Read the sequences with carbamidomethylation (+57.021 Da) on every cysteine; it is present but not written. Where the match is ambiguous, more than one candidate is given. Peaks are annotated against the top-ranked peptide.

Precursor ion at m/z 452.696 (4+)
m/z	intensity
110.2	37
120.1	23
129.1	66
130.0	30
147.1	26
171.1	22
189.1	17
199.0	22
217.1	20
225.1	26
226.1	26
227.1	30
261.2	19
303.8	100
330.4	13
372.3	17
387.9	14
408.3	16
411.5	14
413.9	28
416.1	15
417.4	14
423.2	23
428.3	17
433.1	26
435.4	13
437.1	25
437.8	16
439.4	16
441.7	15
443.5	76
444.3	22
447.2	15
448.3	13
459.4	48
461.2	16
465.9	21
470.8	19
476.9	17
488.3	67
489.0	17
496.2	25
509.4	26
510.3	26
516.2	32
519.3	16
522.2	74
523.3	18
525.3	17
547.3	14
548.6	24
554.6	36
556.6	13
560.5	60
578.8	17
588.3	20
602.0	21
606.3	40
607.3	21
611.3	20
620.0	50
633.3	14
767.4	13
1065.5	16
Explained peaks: 147.1 y1, 261.2 y2, 408.3 y3, 509.4 y4, 606.3 y5, 303.8 y5++, 372.3 y6++, 620.0 y10++, 459.4 y11+++, 217.1 b2, 433.1 b4, 411.5 b7++, 1065.5 b9, 602.0 b10++, 554.6 b14+++, 129.1 y1-H2O, 588.3 y5-H2O, 199.0 b2-H2O, 189.1 a2, 110.2 Imm-H, 120.1 Imm-F, 607.3 y5 isotope
First choice: TDTS(fo)HHDQDHPTFNK
Probability correct: 35%
Close rivals: TDT(fo)SHHDQDHPTFNK, probability 30%; (fo)-TDTSHHDQDHPTFNK, probability 10%
The doubt is over which residue is modified.
Observed mass: 1806.755 Da

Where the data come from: Species of origin: Homo sapiens. Recorded for this sample: material: neuron-derived exosomes from blood plasma; clinical group: Parkinson disease; extract: L1CAM immunocapture, S-trap tryptic digest. The peptides come from proteins digested with trypsin. MS instrument: Orbitrap Fusion | fragmentation: HCD. Fragment tolerance: 0.5 m/z.